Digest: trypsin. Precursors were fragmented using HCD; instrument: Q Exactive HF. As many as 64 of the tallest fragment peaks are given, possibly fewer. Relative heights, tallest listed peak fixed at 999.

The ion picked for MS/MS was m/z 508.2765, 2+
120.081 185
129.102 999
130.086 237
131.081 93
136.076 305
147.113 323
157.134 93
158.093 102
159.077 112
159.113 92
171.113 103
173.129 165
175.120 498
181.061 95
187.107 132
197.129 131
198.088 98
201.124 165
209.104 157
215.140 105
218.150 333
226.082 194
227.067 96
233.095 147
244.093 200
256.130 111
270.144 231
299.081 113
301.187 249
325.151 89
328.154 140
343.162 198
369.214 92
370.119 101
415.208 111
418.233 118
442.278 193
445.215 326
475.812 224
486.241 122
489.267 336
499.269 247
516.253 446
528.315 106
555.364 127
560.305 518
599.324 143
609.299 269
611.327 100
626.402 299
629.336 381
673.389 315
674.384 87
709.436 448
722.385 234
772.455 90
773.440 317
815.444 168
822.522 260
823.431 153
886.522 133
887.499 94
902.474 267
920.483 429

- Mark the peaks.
  m/z 129.10: y1-H2O
m/z 130.09: y1-NH3
m/z 147.11: y1
m/z 201.12: y2-NH3
m/z 218.15: y2
m/z 226.08: b2-H2O
m/z 227.07: b2-NH3
m/z 244.09: b2
m/z 325.15: b3-H2O
m/z 343.16: b3
m/z 418.23: y4
m/z 489.27: y5
m/z 499.27: precursor-H2O++
m/z 560.31: y6
m/z 673.39: y7
m/z 772.46: y8

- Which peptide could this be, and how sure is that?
  - QDVLAAAEAK: confident, 99%

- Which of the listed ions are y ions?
  y1, y2, y4, y5, y6, y7 and y8.

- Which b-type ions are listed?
  b2 and b3.

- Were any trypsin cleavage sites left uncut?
  Zero missed sites.

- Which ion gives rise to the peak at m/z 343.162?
  The peak at m/z 343.162 is assigned to b3, which represents the first 3 residues (QDV), charge 1+.